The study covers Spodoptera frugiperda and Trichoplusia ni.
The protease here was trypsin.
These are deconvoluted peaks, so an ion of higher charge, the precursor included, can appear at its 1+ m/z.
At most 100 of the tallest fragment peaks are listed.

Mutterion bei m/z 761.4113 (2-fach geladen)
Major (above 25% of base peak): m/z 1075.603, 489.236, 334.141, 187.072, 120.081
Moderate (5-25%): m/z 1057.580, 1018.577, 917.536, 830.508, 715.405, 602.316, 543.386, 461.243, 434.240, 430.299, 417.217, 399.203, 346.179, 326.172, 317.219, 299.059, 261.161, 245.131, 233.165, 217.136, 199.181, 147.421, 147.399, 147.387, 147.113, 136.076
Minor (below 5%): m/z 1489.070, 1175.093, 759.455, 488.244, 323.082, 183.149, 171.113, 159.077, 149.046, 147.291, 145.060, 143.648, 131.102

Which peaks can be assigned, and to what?
m/z 120.081: imm F
m/z 147.113: y1
m/z 159.077: a2
m/z 171.113: internal-LG
m/z 187.072: b2
m/z 233.165: internal-FL-CO
m/z 261.161: internal-FL
m/z 317.219: y3
m/z 334.141: b3
m/z 430.299: y4
m/z 543.386: y5
m/z 759.455: y7
m/z 830.508: y8
m/z 917.536: y9
m/z 1018.577: y10
m/z 1057.580: y11-H2O
m/z 1075.603: y11

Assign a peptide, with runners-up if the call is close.
* GEFLGTSATDLIGLK, probability 0.99